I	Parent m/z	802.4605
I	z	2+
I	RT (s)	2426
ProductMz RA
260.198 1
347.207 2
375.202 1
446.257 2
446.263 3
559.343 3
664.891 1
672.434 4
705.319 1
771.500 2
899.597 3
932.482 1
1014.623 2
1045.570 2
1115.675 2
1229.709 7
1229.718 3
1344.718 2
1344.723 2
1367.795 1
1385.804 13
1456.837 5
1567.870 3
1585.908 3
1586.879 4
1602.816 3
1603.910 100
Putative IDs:
1. FAGVNTDKVIIGELK - secure, 99%
Modified residues: none
Calculated monoisotopic mass: 1602.8981 Da
Matched intensity: 89%
Cleavages seen: 12 of 14
Source protein: M13 family peptidase (D1632_14280, A0A3M7LC85)
Order not fixed by the main ion series: G12-E13, L14-K15
Fragment assignments: 260.198 is y2, 446.263 is y4, 559.343 is y5, 672.434 is y6, 771.500 is y7, 899.597 is y8, 1014.623 is y9, 1115.675 is y10, 1229.709 is y11, 664.891 is y12^2+, 1385.804 is y13, 1456.837 is y14, 375.202 is b4, 705.319 is b7, 932.482 is b9, 1045.570 is b10, 1344.718 is b13, 1367.795 is y13-18, 347.207 is a4, 1603.910 is parent

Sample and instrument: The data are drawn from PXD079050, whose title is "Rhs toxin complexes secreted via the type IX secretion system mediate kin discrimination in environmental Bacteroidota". The specimen is from Chryseobacterium nematophagum. The peptides come from proteins digested with trypsin. The mass spectrometer was timsTOF HT.